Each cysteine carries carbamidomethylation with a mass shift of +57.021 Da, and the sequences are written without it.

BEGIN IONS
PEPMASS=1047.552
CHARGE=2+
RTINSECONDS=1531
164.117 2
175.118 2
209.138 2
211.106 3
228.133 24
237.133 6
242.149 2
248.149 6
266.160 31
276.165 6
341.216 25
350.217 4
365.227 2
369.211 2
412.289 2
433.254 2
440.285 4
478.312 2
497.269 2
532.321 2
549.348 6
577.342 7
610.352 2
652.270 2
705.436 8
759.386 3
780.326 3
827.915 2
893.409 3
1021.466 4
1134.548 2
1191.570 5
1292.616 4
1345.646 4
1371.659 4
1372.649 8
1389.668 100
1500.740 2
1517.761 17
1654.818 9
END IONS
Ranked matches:
- VQLVHKPTGIQIQCSETR (prob. 0.99)
Modifications: only the fixed ones; Elemental formula: C89H152N28O28S; Intensity explained: 95%; Source protein: Peptide chain release factor 2 (Fjoh_2553, A5FGT8); Taxon: Flavobacterium johnsoniae
What each peak is: 175.12 y1, 209.14 internal VH-CO, 211.11 b2-NH3, 228.13 b2, 237.13 internal VH, 242.15 internal QL, 266.16 internal HK, 276.17 y2, 341.22 b3, 350.22 internal LVH, 365.23 internal VHK, 369.21 internal PTGI, 412.29 a4, 440.29 b4, 478.31 internal LVHK, 497.27 internal PTGIQ, 549.35 a5, 577.34 b5, 610.35 internal PTGIQI, 652.27 y5, 705.44 b6, 759.39 y13^2, 780.33 y6, 827.92 y14^2, 893.41 y7, 1021.47 y8, 1134.55 y9, 1191.57 y10, 1292.62 y11, 1371.66 y12-H2O, 1372.65 y12-NH3, 1389.67 y12, 1500.74 y13-NH3, 1517.76 y13, 1654.82 y14

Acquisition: organism=Flavobacterium johnsoniae UW101. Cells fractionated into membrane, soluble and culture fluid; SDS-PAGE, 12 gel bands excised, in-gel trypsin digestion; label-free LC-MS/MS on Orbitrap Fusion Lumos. Protease for the digest: trypsin. These spectra were measured on Orbitrap Fusion Lumos.